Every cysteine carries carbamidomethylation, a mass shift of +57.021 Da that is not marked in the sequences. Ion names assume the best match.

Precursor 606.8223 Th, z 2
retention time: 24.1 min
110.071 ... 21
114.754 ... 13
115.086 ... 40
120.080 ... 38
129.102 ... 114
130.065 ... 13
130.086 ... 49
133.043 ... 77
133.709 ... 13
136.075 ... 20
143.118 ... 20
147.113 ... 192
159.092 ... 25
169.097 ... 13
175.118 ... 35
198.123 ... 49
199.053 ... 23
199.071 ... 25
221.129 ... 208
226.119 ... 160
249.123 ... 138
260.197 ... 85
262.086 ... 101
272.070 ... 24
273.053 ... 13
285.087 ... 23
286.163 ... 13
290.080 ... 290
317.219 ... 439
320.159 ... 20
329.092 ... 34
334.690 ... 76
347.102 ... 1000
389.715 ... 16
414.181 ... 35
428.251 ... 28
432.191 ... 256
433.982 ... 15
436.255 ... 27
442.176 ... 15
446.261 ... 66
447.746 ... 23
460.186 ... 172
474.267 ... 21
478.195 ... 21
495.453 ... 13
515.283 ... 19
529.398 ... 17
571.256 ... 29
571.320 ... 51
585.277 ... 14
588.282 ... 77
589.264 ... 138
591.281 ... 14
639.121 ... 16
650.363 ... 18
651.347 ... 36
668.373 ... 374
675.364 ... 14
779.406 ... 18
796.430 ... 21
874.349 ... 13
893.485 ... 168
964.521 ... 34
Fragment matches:
  120.080 immonium F
  175.118 y1
  221.129 a2
  249.123 b2
  286.163 y5++
  320.159 b3
  334.690 y6++
  389.715 y7-H2O++
  474.267 y4
  571.320 y5
  650.363 y6-H2O
  651.347 y6-NH3
  668.373 y6
  779.406 y7-NH3
  796.430 y7
  893.485 y8
  964.521 y9
Best hit: TFAPQPPGLER
Confidence: confident, 99%
Also possible: -
Modified residues: none
Chemical formula: C55H85N15O16
Theoretical neutral mass: 1211.6299 Da
Mass error: +0.1 ppm
Matched intensity: 25%
Backbone bonds with an ion: 7 of 10
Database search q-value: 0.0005

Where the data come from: Protease for the digest: trypsin. The data come from Q Exactive.